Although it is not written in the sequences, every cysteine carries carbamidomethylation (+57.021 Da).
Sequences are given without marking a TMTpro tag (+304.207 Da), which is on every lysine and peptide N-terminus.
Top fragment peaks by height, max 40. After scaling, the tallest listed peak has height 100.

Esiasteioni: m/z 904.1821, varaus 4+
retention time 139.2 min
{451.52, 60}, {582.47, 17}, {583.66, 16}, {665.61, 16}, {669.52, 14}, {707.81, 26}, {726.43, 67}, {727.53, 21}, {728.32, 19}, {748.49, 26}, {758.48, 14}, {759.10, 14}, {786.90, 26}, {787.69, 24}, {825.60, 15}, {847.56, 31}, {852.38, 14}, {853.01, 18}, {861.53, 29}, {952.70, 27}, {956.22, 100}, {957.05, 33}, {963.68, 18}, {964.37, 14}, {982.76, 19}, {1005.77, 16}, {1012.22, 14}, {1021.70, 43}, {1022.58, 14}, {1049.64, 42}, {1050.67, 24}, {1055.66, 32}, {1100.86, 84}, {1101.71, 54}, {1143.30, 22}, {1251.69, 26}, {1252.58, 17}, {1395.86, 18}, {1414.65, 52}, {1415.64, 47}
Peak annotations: y1 at 451.52, y2 at 582.47, y9++ at 665.61, y3 at 669.52, y4 at 726.43, y4 iso1 at 727.53, b3 at 748.49, y10++ at 758.48, y11++ at 786.90, y5 at 825.60, y12++ at 852.38, b4 at 861.53, b13++ at 956.22, b14++ or b5 at 1021.70, y17++ at 1100.86, b16++ at 1143.30, b7 at 1251.69, b7 iso1 at 1252.58, b8 at 1414.65, b8 iso1 at 1415.64
Match: QWEICDDYPSLQAMGWFNNEVGSMK
P(correct): 99%
Modified residues: only the fixed ones | Formula: C148[13C]14H239N35[15N]4O48S3 | Calculated mass: 3612.6973 Da | Precursor mass error: +0.6 ppm | Share of listed intensity explained: 60% | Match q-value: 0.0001 | Measured neutral mass: 3612.699 Da | Order not fixed by the main ion series: Q1-E3, C5-D7, P9-A13, F17-E20

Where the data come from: Source organism: Mus musculus. The proteins underwent trypsin digestion. Spectra were recorded on Orbitrap Eclipse using CID fragmentation. Fragments were measured at unit resolution, so match them within 0.5 m/z.